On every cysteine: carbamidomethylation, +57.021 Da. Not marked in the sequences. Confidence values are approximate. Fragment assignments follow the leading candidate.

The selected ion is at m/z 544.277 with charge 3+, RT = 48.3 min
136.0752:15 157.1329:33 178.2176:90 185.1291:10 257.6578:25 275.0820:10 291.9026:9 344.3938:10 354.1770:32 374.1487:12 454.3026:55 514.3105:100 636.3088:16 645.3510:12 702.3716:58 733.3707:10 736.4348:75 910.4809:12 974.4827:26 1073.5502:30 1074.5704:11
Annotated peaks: 514.3105 y3, 257.6578 y3^2+, 645.3510 y4, 702.3716 y5, 974.4827 y8, 1073.5502 y9, 185.1291 b2, 157.1329 a2, 275.0820 int NC, 374.1487 int NCV
Sequences that fit: {"ALNCVVGSQGMPK(+114.04)R": 0.90}
Modifications: a diglycine remnant of ubiquitin on K13 | Matched intensity: 49% | Bond coverage: 6 of 13 | Source protein: T-complex protein 1 subunit alpha (TCP1, P17987) | Location: 215-228 | Observed mass: 1629.809 Da | Residues whose order the peaks leave open: A1-L2, N3-V5, G7-Q9, P12-R14

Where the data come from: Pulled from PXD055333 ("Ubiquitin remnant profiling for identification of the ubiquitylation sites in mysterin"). Sampled organism(s): Homo sapiens. The sample: strain: HEK293T; material: cells; genotype: mysterin RING finger mutant (H4014N) overexpression; extract: K-ε-GG ubiquitin remnant peptide enrichment. Digestion of the proteins employed trypsin. MS/MS on Orbitrap Fusion Lumos, fragmentation by HCD.